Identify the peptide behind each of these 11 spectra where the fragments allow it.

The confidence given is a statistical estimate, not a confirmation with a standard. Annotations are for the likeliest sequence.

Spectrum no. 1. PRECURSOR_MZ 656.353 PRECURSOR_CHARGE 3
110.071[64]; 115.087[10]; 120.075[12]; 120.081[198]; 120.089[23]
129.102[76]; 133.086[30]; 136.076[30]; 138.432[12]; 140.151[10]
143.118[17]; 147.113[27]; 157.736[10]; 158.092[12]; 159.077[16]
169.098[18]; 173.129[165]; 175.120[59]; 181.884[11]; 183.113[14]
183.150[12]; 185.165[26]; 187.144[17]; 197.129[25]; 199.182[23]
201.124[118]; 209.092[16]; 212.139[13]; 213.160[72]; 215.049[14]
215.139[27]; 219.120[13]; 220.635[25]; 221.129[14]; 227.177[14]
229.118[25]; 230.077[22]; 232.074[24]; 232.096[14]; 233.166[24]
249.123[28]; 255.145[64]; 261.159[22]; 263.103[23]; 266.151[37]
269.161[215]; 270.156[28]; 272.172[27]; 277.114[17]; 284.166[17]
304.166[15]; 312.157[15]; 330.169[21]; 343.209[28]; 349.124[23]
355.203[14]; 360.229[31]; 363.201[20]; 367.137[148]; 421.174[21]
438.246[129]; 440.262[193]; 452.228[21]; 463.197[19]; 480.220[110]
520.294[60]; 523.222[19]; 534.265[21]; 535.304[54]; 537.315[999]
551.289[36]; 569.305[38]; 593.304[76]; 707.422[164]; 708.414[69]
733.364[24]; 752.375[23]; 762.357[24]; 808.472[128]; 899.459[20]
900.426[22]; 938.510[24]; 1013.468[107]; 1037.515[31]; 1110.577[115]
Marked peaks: immonium F (120.081); y1-NH3+ (158.092); internal-TG (159.077); internal-PA (169.098); y1+ (175.120); internal-LT-CO (187.144); internal-LT-H2O (197.129); internal-LL-CO (199.182); internal-N(deam)L-CO (201.124); internal-LT (215.139); y4++ (220.635); internal-LL (227.177); internal-N(deam)L (229.118); b2+ (230.077); y2-NH3+ (255.145); internal-FD (263.103); internal-PPA (266.151); y5++ (269.161); y2+ (272.172); internal-DLT-H2O (312.157); internal-DLT (330.169); y3+ (343.209); internal-PPAP (363.201); y4+ (440.262); y5-NH3+ (520.294); y5+ (537.315); y7+ (707.422); y8+ (808.472)
Sequence: DNN(deam)LLGRFDLTGIPPAPR
Conf.: favoured
Lower-ranked matches: DNNLLGRFDLTGIPPAPR picked at isotope +1 (outside chance); DN(deam)NLLGRFDLTGIPPAPR (outside chance)

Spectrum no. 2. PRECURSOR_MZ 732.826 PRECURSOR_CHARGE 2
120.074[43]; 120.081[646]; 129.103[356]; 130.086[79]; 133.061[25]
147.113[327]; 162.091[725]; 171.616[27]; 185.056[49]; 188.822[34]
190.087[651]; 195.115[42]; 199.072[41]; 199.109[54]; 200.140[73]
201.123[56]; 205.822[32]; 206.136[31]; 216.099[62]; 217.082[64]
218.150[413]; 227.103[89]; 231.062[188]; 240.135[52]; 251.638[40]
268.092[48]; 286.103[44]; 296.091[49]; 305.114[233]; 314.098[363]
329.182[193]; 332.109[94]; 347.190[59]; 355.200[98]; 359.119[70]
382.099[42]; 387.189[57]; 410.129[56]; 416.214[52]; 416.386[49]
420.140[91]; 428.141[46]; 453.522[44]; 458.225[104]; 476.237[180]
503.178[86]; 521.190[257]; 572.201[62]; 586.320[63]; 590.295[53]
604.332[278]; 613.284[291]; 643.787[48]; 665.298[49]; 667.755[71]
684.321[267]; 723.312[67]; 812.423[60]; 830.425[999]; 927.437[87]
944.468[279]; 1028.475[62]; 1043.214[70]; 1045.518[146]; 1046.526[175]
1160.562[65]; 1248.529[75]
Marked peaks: immonium F (120.081); y1-H2O+ (129.103); y1-NH3+ (130.086); y1+ (147.113); a1+ (162.091); b1+ (190.087); internal-DT-H2O (199.072); internal-PE-CO (199.109); y2-H2O+ (200.140); y2-NH3+ (201.123); internal-TN (216.099); internal-DT (217.082); y2+ (218.150); internal-PE (227.103); internal-DD (231.062); b2+ (305.114); internal-DDT-H2O (314.098); y3-H2O+ (329.182); internal-DDT (332.109); y3+ (347.190); internal-PEK (355.200); internal-EKE (387.189); b3+ (420.140); y4-H2O+ (458.225); y4+ (476.237); b4-H2O+ (503.178); b4+ (521.190); y5-H2O+ (586.320); y5+ (604.332); internal-PEKEE (613.284); internal-PEKEEA (684.321); y7-H2O+ (812.423); y7+ (830.425); y8-NH3+ (927.437); y8+ (944.468); y9+ (1045.518); y9+ isotope (1046.526)
Sequence: (ac)-FDDTNPEKEEAK
Conf.: secure

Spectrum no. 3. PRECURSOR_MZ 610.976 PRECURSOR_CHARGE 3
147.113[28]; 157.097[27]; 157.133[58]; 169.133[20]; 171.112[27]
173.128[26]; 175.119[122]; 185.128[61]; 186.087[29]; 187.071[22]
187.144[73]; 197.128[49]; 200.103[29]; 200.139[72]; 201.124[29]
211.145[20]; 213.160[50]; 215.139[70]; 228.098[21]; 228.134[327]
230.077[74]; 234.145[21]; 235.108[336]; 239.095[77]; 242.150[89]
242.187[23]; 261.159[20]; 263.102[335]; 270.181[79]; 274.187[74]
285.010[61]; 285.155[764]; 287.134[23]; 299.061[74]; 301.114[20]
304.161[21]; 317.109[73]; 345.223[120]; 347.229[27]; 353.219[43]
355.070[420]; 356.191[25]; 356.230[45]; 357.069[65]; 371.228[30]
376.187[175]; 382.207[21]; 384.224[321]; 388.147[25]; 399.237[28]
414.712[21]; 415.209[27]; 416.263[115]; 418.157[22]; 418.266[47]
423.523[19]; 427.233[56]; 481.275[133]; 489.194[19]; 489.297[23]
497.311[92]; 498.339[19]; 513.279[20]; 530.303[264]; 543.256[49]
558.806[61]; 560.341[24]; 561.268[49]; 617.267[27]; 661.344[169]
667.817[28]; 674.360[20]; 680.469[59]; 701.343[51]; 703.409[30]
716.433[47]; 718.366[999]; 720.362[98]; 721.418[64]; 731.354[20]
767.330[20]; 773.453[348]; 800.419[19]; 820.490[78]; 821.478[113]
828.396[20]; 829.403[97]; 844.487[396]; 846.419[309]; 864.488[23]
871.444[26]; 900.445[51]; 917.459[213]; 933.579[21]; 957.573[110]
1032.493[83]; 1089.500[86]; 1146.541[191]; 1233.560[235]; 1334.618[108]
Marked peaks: internal-GV (157.097); internal-IG (171.112); y1+ (175.119); internal-QG (186.087); internal-DA (187.071); internal-LT-CO (187.144); internal-LT-H2O (197.128); internal-AQ (200.103); a2+ (200.139); internal-VL (213.160); internal-LT (215.139); b2+ (228.134); internal-GGD (230.077); internal-AAV (242.150); internal-IGV (270.181); y2+ (274.187); b3+ (285.155); internal-GGDA (301.114); internal-SGGD (317.109); y3+ (345.223); internal-NAAV (356.191); a4+ (356.230); internal-GVLT (371.228); b4+ (384.224); y4-NH3+ (399.237); y8-NH3++ (415.209); y4+ (416.263); b5+ (497.311); y5-NH3+ (513.279); y5+ (530.303); y6+ (661.344); y14++ (667.817); y7-NH3+ (701.343); y7+ (718.366); y8-NH3+ (829.403); y8+ (846.419); y9-NH3+ (900.445); y9+ (917.459); y10+ (1032.493); y11+ (1089.500); y12+ (1146.541); y13+ (1233.560); y14+ (1334.618)
Sequence: (carb)-AIGVLTSGGDAQGMNAAVR
Conf.: secure

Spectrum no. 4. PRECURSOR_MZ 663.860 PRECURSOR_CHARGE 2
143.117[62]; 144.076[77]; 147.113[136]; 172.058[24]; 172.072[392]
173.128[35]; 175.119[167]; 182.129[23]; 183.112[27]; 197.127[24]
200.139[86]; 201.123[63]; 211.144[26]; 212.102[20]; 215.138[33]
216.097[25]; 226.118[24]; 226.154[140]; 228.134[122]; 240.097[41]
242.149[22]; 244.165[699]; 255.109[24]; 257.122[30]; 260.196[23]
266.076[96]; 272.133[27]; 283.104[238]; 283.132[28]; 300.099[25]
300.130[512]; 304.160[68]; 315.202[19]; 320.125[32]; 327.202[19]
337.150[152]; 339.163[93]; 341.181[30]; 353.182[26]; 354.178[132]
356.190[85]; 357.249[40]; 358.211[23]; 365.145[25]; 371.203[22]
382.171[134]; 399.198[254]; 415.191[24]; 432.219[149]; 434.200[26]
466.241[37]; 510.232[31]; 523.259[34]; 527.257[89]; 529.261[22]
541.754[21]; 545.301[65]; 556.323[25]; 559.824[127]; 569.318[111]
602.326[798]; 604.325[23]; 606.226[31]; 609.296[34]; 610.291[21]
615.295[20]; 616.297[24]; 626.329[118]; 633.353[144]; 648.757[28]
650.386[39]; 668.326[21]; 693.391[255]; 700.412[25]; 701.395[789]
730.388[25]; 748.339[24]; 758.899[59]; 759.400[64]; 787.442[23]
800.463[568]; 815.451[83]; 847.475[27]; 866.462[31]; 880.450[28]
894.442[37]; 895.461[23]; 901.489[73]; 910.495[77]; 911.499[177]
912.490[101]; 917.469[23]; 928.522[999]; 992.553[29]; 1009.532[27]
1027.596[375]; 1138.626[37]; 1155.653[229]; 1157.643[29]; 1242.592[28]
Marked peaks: a1+ (144.076); b1+ (172.072); y1+ (175.119); internal-QV-CO (200.139); internal-QV (228.134); internal-LQ (242.149); a2+ (272.133); b2-NH3+ (283.104); b2+ (300.130); y2+ (304.160); internal-VQV (327.202); internal-QVQ (356.190); a3+ (371.203); b3-NH3+ (382.171); b3+ (399.198); y3-NH3+ (415.191); y3+ (432.219); b4-NH3+ (510.232); b4+ (527.257); y4+ (545.301); y10-H2O++ (569.318); y5+ (602.326); b5-NH3+ (609.296); b5+ (626.329); y6+ (701.395); y7+ (800.463); y8-NH3+ (911.499); y8+ (928.522); y9+ (1027.596); y10-NH3+ (1138.626); y10+ (1155.653)
Sequence: (carb)-QQVQVVGLQER
Conf.: secure

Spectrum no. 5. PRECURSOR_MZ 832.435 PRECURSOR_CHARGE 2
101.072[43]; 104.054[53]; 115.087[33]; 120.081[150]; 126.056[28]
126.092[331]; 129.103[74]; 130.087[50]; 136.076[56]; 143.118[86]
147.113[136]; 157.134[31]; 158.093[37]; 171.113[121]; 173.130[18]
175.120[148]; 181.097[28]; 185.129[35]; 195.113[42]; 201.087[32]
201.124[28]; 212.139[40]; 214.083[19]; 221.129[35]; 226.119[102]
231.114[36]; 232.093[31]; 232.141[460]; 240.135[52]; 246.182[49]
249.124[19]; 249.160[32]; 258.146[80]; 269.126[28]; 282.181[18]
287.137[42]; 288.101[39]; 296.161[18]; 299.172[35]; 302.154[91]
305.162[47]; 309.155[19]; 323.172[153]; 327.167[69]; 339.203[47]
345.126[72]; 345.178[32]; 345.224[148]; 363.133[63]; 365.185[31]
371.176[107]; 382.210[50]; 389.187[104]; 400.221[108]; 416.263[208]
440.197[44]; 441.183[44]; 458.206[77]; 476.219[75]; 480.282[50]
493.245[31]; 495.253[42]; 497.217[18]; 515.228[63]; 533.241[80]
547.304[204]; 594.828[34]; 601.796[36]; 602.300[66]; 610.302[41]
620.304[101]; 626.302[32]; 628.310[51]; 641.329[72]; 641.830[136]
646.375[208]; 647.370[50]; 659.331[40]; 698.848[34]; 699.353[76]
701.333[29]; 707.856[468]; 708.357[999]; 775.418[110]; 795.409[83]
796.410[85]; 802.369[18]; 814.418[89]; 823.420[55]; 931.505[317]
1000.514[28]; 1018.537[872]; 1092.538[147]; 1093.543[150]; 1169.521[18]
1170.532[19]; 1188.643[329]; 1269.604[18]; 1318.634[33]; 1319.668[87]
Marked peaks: immonium M (104.054); immonium K(ac)-NH3 (126.092); a2+ (143.118); internal-AI-CO (157.134); y1-NH3+ (158.093); b2+ (171.113); y1+ (175.120); internal-AI (185.129); internal-GSS-H2O (214.083); internal-GSS (232.093); y2+ (232.141); b3-H2O+ (240.135); b3+ (258.146); internal-MK(ac) (302.154); b4-H2O+ (327.167); b4+ (345.178); y3+ (345.224); internal-GSSM (363.133); internal-SMK(ac)-H2O (371.176); internal-SMK(ac) (389.187); y4+ (416.263); b5-H2O+ (458.206); b5+ (476.219); y5+ (547.304); y11++ (594.828); b6-H2O+ (628.310); y6+ (646.375); b14-H2O++ (707.856); b14-NH3++ (708.357); y7+ (775.418); b8-H2O+ (814.418); prec-H2O++ (823.420); y9+ (931.505); y10+ (1018.537); y11+ (1188.643)
Sequence: IGSSMK(ac)SVGEVMAIGR
Conf.: secure

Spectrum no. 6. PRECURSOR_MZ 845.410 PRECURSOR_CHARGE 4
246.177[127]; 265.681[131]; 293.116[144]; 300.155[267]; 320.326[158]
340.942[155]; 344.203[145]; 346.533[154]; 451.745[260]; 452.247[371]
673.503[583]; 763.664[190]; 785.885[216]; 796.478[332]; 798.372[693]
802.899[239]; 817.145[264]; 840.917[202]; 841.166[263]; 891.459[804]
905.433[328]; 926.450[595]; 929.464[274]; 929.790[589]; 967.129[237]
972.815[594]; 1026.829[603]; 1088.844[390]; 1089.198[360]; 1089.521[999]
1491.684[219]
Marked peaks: b3+ (300.155); y7++ (451.745); y7++ isotope (452.247); y13++ (798.372); prec-NH3++++ (840.917); prec-NH3++++ isotope (841.166); y15++ (905.433); b16-H2O++ (926.450); y23+++ (929.464); y23+++ isotope (929.790); y25+++ (1026.829); y27+++ (1088.844); y12-NH3+ (1491.684)
Sequence: LGEYEDVSRVEKYTISQEAYDQRQDTVR picked at isotope +1
Conf.: uncertain

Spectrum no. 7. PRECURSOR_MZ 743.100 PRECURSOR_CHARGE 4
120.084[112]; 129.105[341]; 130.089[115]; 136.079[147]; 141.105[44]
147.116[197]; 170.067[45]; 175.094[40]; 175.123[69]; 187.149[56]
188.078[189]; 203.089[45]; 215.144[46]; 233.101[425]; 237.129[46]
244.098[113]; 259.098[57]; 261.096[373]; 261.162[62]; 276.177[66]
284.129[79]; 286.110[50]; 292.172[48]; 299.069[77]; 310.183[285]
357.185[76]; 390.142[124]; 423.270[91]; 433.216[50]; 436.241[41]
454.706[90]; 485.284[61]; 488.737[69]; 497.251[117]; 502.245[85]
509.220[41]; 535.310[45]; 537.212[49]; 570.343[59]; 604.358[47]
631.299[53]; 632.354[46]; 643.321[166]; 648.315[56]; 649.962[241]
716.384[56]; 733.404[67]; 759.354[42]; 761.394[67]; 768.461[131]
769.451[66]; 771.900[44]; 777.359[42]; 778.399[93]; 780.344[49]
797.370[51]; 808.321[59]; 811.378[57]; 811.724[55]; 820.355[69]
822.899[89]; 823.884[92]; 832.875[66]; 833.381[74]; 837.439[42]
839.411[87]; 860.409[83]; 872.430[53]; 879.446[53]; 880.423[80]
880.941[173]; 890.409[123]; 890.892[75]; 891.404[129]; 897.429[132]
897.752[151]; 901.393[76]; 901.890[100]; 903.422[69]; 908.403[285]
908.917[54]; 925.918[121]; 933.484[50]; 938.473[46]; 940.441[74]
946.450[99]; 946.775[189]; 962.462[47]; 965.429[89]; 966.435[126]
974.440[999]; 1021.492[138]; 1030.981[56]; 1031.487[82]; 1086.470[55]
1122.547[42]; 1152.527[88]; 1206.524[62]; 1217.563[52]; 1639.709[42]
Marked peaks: y23+++ (946.450); b16-NH3++ (966.435)
Sequence: MEEFKDQLPADEC(cam)NKLKEEISKMR picked at isotope +1
Conf.: outside chance
Lower-ranked matches: MEEFKDQLPADEC(cam)N(deam)KLKEEISKMR (outside chance); MEEFKDQ(deam)LPADEC(cam)NKLKEEISKMR (outside chance)

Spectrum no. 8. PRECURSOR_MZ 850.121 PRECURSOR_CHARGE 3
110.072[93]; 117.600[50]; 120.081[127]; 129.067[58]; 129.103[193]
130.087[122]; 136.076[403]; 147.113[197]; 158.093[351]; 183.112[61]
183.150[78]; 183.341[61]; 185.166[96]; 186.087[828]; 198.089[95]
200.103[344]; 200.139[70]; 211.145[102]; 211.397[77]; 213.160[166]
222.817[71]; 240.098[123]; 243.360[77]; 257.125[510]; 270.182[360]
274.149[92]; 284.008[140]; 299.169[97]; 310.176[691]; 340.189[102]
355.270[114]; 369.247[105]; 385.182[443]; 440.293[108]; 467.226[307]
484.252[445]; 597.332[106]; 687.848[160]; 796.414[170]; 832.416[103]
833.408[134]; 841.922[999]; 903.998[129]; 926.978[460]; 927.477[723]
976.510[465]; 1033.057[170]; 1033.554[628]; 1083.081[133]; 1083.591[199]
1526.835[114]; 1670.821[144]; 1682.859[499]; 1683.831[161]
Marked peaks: y1-H2O+ (129.103); y1-NH3+ (130.087); immonium Y (136.076); y1+ (147.113); a2+ (158.093); internal-IP-CO (183.150); internal-VL-CO (185.166); b2+ (186.087); internal-AQ (200.103); internal-IP (211.145); internal-VL (213.160); b3-NH3+ (240.098); b3+ (257.125); internal-LVG (270.182); internal-AQV (299.169); y2+ (310.176); internal-PLE (340.189); internal-VLVG (369.247); b4+ (385.182); b5-NH3+ (467.226); b5+ (484.252); b6+ (597.332); y14-NH3++ (833.408); y14++ (841.922); y16++ (926.978); y16++ isotope (927.477); y17++ (976.510); y18++ (1033.057)
Sequence: NAAQVLVGIPLETGQKQYNVDYK
Conf.: probable

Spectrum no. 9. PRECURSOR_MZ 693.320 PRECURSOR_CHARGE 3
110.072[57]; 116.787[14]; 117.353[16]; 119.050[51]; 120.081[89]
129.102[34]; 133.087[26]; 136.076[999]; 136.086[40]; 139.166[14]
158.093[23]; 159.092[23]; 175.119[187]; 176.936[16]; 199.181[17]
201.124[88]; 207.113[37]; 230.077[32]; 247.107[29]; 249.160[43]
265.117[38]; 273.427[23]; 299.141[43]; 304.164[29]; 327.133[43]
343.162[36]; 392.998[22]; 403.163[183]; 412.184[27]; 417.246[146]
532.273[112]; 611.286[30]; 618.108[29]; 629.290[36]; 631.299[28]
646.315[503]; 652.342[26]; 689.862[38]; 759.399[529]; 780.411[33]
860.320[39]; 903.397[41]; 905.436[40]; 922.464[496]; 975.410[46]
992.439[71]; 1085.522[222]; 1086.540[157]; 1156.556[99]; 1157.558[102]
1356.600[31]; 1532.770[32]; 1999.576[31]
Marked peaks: immonium Y (136.076); y1-NH3+ (158.093); y1+ (175.119); internal-ND (230.077); a2+ (265.117); internal-YY-CO (299.141); y2+ (304.164); internal-YY (327.133); internal-LND (343.162); b3-H2O+ (403.163); y3+ (417.246); y4+ (532.273); y5-NH3+ (629.290); y5+ (646.315); y6+ (759.399); y7-NH3+ (905.436); y7+ (922.464); b9-NH3+ (975.410); b9+ (992.439); y8+ (1085.522); y9+ (1156.556); y9+ isotope (1157.558)
Sequence: EYQLNDSAAYYLNDLER picked at isotope +1
Conf.: favoured
Lower-ranked matches: EYQLN(deam)DSAAYYLNDLER (outside chance)
Deamidation and a 13C precursor both add about 1 Da.

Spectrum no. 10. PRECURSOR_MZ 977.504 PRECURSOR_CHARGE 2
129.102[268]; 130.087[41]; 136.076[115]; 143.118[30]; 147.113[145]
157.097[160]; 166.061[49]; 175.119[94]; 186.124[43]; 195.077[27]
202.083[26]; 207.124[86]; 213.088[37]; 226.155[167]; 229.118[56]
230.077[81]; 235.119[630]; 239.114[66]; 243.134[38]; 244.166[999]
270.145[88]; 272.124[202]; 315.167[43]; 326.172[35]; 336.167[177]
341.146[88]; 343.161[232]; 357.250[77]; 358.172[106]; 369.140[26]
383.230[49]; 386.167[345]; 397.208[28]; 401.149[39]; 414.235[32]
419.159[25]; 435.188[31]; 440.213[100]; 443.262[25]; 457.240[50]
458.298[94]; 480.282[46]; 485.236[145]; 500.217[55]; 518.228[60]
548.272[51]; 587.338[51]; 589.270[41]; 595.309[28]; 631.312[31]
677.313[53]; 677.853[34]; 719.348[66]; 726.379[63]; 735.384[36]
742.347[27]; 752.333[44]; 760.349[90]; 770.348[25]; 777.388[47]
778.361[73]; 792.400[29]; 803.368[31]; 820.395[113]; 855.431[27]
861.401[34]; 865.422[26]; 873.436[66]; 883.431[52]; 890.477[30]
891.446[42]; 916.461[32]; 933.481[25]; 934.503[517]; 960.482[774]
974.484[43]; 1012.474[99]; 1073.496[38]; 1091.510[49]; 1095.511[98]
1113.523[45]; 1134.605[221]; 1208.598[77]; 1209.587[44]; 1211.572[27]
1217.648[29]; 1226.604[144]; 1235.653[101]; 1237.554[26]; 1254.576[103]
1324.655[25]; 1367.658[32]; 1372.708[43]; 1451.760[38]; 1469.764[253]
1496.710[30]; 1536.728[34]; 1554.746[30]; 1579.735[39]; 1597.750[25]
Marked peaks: a1+ (129.102); y1-NH3+ (130.087); immonium Y (136.076); y1+ (147.113); b1+ (157.097); internal-DN-CO (202.083); internal-PH-CO (207.124); y2-H2O+ (226.155); internal-DN (230.077); internal-PH (235.119); internal-HT (239.114); internal-IE (243.134); y2+ (244.166); b2+ (272.124); internal-PHT (336.167); y3+ (357.250); a3+ (358.172); b3-NH3+ (369.140); b3+ (386.167); internal-PSSY (435.188); a4+ (457.240); y4+ (458.298); b4+ (485.236); internal-PSSYI (548.272); y5+ (587.338); internal-PSSYIE (677.313); y12-H2O++ (677.853); b6+ (719.348); y13-H2O++ (726.379); y13++ (735.384); a7+ (792.400); b7-NH3+ (803.368); b7+ (820.395); b10-H2O+ (1073.496); b10+ (1091.510); y10+ (1134.605); y11-H2O+ (1217.648); y11+ (1235.653); b11-NH3+ (1237.554); b11+ (1254.576); b12+ (1367.658); y12+ (1372.708); y13-H2O+ (1451.760); y13+ (1469.764); b13+ (1496.710); b14-H2O+ (1579.735); b14+ (1597.750)
Sequence: (carb)-LDNVPHTPSSYIETLPK
Conf.: secure

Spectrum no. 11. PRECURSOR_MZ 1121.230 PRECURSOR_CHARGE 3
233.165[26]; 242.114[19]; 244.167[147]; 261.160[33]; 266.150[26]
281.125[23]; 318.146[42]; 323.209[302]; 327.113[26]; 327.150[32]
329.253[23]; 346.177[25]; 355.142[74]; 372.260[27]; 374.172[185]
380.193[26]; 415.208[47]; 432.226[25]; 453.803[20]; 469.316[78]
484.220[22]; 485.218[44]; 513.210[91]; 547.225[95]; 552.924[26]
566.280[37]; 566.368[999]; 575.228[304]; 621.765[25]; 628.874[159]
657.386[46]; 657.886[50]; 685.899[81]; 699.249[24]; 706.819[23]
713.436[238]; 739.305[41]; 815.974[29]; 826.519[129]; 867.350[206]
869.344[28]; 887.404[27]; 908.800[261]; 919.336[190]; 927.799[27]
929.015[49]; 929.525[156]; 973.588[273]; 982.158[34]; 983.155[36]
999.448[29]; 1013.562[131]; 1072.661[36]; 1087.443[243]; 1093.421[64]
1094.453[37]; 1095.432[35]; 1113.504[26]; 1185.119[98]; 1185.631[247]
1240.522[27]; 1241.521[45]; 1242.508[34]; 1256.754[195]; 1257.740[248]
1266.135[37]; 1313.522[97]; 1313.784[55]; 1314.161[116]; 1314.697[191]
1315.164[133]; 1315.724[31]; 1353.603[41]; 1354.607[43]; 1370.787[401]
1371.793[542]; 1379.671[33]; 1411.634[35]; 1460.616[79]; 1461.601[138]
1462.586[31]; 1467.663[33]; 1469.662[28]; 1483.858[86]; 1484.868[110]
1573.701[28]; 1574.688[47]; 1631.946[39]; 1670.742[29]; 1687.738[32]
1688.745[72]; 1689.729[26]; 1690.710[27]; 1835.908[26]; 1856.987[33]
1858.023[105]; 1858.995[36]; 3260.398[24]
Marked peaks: internal-GPS (242.114); y2+ (244.167); internal-PAP (266.150); internal-PPK (323.209); internal-PPC(cam) (355.142); y3+ (372.260); y4+ (469.316); y5+ (566.368); y11++ (628.874); y12++ (657.386); y12++ isotope (657.886); y13++ (685.899); y6+ (713.436); y7+ (826.519); y8+ (973.588); y9+ (1072.661); y11+ (1256.754); y12+ (1313.784); y13+ (1370.787); y13+ isotope (1371.793); y14+ (1483.858); y14+ isotope (1484.868)
Sequence: (carb)-SC(cam)DTPPPC(cam)PRC(cam)PAPELLGGPSVFLFPPKPK
Conf.: probable

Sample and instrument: Source species: Homo sapiens. Enzymatic digestion was performed using trypsin. Fragmentation | HCD.